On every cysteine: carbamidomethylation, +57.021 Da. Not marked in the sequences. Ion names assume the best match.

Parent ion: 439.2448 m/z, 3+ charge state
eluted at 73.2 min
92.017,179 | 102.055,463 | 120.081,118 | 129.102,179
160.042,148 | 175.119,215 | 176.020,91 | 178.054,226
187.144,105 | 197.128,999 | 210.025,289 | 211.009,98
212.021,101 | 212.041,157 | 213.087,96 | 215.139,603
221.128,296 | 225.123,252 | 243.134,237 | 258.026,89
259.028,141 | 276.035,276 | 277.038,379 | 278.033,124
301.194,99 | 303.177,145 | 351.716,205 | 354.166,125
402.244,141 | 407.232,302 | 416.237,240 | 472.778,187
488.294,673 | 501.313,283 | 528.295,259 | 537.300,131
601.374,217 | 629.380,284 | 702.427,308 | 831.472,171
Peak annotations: 175.119 is y1 +R, 303.177 is y2 +Q, 488.294 is y4 +GK, 601.374 is y5 +L, 301.194 is y5(2+), 702.427 is y6 +T, 351.716 is y6(2+), 831.472 is y7 +E, 416.237 is y7(2+), 472.778 is y8(2+) +L, 537.300 is y9(2+) +E, 243.134 is b2 +EL, 407.232 is y7-H2O(2+), 528.295 is y9-H2O(2+), 225.123 is b2-H2O, 354.166 is b3-H2O, 102.055 is a1, 215.139 is a2
Peptide candidates: {"ELELETLGKQR": "99%"}
PTMs: none
Elemental formula: C56H98N16O20
Matched intensity: 50%
Cleavages seen: 8 of 10
Measured neutral mass: 1314.713 Da

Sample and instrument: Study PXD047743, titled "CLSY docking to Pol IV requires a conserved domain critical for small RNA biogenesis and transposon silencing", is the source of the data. The sample comes from Arabidopsis thaliana. Immunoprecipitation and mass spectrometry of Pol IV complexes from Arabidopsis flowers. NRPD1-3xFLAG variants (wild type, CYC to AAA, YPMF to AAAA) were expressed in nrpd1-3 mutants to test association with CLSY proteins. Non-transgenic wild type controls were used for CLSY IPs. Sample details: material: flowers, immunoprecipitated. Protease for the digest: trypsin. Mass spectrometer used: Q Exactive.